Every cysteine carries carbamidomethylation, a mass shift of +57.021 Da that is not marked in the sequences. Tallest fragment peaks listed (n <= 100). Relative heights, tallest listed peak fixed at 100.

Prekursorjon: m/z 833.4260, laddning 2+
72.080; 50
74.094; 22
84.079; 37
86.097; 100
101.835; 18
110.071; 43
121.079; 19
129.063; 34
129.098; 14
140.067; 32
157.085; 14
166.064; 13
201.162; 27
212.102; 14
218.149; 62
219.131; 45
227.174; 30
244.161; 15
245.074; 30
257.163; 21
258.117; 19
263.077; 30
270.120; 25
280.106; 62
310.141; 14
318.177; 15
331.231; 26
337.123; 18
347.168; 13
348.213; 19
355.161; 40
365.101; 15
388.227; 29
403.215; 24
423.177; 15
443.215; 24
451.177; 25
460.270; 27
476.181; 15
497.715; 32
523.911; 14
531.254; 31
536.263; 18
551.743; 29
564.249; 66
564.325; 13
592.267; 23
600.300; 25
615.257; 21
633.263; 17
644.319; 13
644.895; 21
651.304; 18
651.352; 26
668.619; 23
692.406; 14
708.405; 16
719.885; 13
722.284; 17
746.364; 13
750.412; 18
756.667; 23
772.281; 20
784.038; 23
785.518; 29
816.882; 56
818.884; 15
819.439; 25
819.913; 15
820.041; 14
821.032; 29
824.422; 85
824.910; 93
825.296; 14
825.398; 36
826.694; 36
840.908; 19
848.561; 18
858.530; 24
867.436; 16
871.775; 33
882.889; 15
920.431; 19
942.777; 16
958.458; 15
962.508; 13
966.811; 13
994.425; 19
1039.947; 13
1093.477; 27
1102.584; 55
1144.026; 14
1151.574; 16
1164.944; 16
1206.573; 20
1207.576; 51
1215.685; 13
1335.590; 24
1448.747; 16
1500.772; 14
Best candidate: (+27.99)-HNGNISLDDVIEIAK
Match confidence: moderate, 65%
Assigned peaks: 72.080 = Imm-V | 86.097 = Imm-L/I | 110.071 = Imm-H | 166.064 = b1 | 218.149 = y2 | 263.077 = b2-NH3 | 280.106 = b2 | 331.231 = y3 | 337.123 = b3 | 443.215 = int. LDDV | 451.177 = b4 | 460.270 = y4 | 497.715 = b9(2+) | 564.249 = b5 | 633.263 = b6-H2O | 746.364 = b7-H2O | 824.422 = p-H2O(2+) | 824.910 = p-NH3(2+) | 994.425 = b9 | 1093.477 = b10 | 1102.584 = y10 | 1206.573 = b11 | 1215.685 = y11 | 1335.590 = b12 | 1500.772 = y14

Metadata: This one is from Morus alba. Sample details: material: suspension culture cells; extract: total protein, phenol extraction, tryptic digest. Peptides were generated by digestion with trypsin. The peptide ions were fragmented by CID; the mass spectrometer was 6550 iFunnel Q-TOF LC/MS.